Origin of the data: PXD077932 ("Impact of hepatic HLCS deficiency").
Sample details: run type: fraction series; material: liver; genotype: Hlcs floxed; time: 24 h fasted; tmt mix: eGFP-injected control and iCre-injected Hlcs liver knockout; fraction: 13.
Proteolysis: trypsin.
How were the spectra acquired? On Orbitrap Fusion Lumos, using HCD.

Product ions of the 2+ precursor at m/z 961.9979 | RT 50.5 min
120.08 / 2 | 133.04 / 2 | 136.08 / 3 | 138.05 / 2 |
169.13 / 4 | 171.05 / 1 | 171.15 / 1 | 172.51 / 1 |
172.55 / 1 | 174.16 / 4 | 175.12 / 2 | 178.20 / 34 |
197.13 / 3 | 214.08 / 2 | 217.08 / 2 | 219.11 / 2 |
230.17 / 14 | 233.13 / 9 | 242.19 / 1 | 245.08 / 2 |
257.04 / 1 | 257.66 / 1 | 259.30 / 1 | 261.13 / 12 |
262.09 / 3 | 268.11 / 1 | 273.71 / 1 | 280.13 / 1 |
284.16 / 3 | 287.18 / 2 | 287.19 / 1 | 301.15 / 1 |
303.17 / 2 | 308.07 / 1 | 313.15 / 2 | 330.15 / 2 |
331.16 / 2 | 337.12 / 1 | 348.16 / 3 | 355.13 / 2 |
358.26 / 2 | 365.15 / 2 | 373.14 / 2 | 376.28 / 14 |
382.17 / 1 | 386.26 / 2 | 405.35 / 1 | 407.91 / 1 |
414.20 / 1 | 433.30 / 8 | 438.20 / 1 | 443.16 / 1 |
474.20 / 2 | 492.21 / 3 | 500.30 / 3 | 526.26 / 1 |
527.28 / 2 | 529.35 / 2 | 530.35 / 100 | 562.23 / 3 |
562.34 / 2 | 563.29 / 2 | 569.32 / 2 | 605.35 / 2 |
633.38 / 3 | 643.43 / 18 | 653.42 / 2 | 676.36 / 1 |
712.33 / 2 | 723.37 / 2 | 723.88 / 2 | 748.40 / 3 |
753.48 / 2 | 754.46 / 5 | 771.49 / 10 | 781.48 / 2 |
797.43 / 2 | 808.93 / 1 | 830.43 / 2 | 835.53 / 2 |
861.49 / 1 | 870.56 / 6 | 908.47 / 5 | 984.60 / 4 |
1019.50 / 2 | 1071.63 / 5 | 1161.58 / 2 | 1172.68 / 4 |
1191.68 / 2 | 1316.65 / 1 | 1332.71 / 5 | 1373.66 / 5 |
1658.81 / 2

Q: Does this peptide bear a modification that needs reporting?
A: Yes. Reportable: oxidation on M1, carbamidomethylation on C7 and a TMT 6/10/11-plex tag on K16.

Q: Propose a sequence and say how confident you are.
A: M(ox)LSSGVC(cam)TSNVQLPGK(tmt), secure

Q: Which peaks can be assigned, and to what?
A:
  133.04 immonium C(cam)
  197.13 b(2)-CH4SO+
  230.17 cleaved tag
  233.13 a(2)+
  261.13 b(2)+
  262.09 int C(cam)T
  284.16 b(3)-CH4SO+
  301.15 int SNV
  330.15 b(3)-H2O+
  331.16 int SSGV
  348.16 b(3)+
  358.26 y(1)-H2O+
  376.28 y(1)+
  433.30 y(2)+
  474.20 b(5)-H2O+
  492.21 b(5)+
  527.28 b(6)-CH4SO+
  530.35 y(3)+
  643.43 y(4)+
  754.46 y(5)-NH3+
  771.49 y(5)+
  870.56 y(6)+
  984.60 y(7)+
  1071.63 y(8)+
  1172.68 y(9)+
  1332.71 y(10)+

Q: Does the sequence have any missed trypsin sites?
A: None were missed.

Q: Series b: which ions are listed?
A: b2, b3 and b5.

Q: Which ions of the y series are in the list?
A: y1, y2, y3, y4, y5, y6, y7, y8, y9 and y10.

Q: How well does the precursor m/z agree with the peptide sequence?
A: m/z (calc) = 961.9975; error = +0.4 ppm.